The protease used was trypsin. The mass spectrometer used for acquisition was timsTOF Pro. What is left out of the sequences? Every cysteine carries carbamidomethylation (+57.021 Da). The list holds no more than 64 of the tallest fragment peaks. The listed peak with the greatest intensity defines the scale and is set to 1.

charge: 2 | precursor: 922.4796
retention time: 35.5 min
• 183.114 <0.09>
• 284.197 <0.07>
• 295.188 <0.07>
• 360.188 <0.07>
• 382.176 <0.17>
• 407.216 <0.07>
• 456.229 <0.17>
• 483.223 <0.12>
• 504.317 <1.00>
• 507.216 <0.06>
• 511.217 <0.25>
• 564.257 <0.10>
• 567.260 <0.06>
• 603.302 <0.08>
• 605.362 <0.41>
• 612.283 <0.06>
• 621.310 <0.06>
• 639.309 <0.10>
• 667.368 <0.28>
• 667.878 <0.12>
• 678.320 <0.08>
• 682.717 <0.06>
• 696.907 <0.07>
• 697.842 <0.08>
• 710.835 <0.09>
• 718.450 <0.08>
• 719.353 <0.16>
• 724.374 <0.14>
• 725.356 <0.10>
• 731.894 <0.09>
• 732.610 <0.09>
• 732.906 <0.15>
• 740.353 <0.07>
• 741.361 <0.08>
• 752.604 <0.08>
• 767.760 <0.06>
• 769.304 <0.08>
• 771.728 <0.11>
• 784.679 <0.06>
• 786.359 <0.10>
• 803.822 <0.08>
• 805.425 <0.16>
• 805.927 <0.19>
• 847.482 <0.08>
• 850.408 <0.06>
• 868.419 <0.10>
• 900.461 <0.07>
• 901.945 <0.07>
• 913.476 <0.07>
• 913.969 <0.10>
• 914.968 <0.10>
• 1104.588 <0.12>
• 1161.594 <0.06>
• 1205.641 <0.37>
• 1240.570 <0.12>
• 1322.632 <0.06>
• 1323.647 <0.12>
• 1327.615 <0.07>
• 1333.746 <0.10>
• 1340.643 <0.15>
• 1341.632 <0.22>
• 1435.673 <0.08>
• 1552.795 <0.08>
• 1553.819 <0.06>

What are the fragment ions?
m/z 504.317: y(4)
m/z 605.362: y(5)
m/z 718.450: y(6)
m/z 847.482: y(7)
m/z 1104.588: y(9)
m/z 1205.641: y(10)
m/z 1333.746: y(11)
m/z 667.368: y(11)++
m/z 731.894: y(12)++
m/z 805.425: y(13)++
m/z 382.176: b(3)
m/z 511.217: b(4)
m/z 639.309: b(5)
m/z 740.353: b(6)
m/z 868.419: b(7)
m/z 1340.643: b(11)
m/z 719.353: b(12)++
m/z 621.310: b(5)-H2O
m/z 850.408: b(7)-H2O
m/z 1322.632: b(11)-H2O
m/z 710.835: b(12)-NH3++
m/z 483.223: a(4)
m/z 913.476: p-H2O++
m/z 913.969: p-NH3++
m/z 805.927: y(13)++ 13C

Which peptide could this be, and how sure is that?
AYFEKTQEELTPLFK
Confidence: very high

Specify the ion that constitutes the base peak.
m/z 504.317 is identified as y(4), representing the last 4 residues (PLFK), charge 1+.

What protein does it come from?
Apolipoprotein A-II (JEQ12_001099, A0A6P3E7G9), residues 63 to 77.

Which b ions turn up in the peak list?
b3, b4, b5, b6, b7, b11 and b12.

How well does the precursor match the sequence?
The expected m/z is 922.4775, making the error +2.3 ppm.